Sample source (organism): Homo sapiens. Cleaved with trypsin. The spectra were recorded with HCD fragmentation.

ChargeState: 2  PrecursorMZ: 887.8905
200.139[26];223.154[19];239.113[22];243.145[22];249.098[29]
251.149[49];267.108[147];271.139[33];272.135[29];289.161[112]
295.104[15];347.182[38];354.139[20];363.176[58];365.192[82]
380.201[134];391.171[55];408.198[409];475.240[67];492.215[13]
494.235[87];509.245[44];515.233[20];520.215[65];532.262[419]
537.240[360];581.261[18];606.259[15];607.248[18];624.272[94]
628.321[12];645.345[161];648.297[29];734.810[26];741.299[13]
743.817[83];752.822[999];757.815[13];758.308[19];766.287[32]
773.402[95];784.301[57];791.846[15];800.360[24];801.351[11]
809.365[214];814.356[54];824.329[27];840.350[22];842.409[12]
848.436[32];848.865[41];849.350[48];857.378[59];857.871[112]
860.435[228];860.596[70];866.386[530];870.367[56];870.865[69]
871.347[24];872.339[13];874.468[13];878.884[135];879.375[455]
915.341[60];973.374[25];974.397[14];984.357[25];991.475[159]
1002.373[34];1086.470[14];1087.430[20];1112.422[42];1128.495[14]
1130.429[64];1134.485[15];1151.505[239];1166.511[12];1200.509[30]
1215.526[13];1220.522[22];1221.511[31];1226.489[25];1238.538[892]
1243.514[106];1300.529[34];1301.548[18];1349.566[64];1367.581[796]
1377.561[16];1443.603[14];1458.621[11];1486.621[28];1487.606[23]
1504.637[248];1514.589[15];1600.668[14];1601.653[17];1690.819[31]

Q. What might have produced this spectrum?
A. (carb)-NIHESC(cam)MSQIGWNR (confident, 99%)

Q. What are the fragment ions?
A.
223.154,int(IH-CO)
239.113,int(HE-CO)
243.145,a2
249.098,int(HE-H2O)
251.149,int(IH)
267.108,int(HE)
271.139,b2
272.135,y2-NH3
289.161,y2
354.139,int(HES)
380.201,a3
391.171,b3-NH3
408.198,b3
475.240,y3
509.245,a4
515.233,y4-NH3
520.215,b4-NH3
532.262,y4
537.240,b4
606.259,b5-H2O
607.248,b5-NH3
624.272,b5
628.321,y5-NH3
645.345,y5
734.810,b12-H2O²⁺
743.817,b12²⁺
752.822,y12²⁺
766.287,b6-H2O
773.402,y6
784.301,b6
800.360,y13-H2O²⁺
809.365,y13²⁺
860.435,y7
878.884,prec-H2O²⁺
879.375,prec-NH3²⁺
915.341,b7
984.357,b8-H2O
991.475,y8
1002.373,b8
1112.422,b9-H2O
1130.429,b9
1134.485,y9-NH3
1151.505,y9
1215.526,a10
1220.522,y10-H2O
1221.511,y10-NH3
1226.489,b10-NH3
1238.538,y10
1243.514,b10
1300.529,b11
1349.566,y11-H2O
1367.581,y11
1458.621,a12
1486.621,b12
1487.606,y12-NH3
1504.637,y12
1600.668,b13